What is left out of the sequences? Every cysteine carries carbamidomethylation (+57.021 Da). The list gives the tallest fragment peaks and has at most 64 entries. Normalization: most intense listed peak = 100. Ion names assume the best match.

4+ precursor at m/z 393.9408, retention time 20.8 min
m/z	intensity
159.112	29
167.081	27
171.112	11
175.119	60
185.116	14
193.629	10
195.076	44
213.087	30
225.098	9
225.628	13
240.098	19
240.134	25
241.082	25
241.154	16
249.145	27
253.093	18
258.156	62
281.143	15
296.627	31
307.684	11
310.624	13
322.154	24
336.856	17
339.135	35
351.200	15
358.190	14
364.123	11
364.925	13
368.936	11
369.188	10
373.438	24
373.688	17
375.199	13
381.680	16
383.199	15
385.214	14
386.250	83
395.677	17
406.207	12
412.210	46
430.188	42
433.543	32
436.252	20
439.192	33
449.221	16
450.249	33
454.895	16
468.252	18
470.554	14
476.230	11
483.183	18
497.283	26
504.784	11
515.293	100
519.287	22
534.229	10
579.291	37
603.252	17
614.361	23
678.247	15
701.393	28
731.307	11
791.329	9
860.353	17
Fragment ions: 175.119 -> y1 +R | 322.154 -> y2 +M(ox) | 450.249 -> y3 +K | 225.628 -> y3^2 | 579.291 -> y4 +E | 383.199 -> y6^2 +SV | 468.252 -> y8^2 +GL | 358.190 -> y9^3 +H | 258.156 -> y2-CH4SO | 386.250 -> y3-CH4SO | 193.629 -> y3-CH4SO^2 | 515.293 -> y4-CH4SO | 281.143 -> y4-H2O^2 | 614.361 -> y5-CH4SO | 701.393 -> y6-CH4SO | 351.200 -> y6-CH4SO^2 | 436.252 -> y8-CH4SO^2 | 240.098 -> b2-H2O | 241.082 -> b2-NH3 | 483.183 -> b4-H2O | 310.624 -> b5-H2O^2 | 678.247 -> b6-NH3 | 339.135 -> b6-H2O^2 | 791.329 -> b7-NH3 | 395.677 -> b7-H2O^2 | 439.192 -> b8-H2O^2
Interpretation: QEQDHGLSVEKM(ox)R
How sure: very strong, 99%
Precursor error: -1.3 ppm; Matched intensity: 50%; Cleavages seen: 7 of 12; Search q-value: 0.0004; Residues whose order the peaks leave open: Q1-D4, G6-L7, S8-V9

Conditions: Species in the dataset: Homo sapiens and Doryteuthis pealeii. The study examines how extensive ADAR-mediated RNA editing (protein recoding) in the squid Doryteuthis pealeii reshapes the proteome, covering protein abundance, stability, subcellular localization, post-translational modifications and enzyme activity. It uses multi-protease abundance proteomics, phosphoproteomics and solvent-shift assays, with follow-up functional work on edited variants of the E3 ligase MARCHF5. Protease for the digest: trypsin. Instrument: Orbitrap Exploris 480; fragmentation: HCD.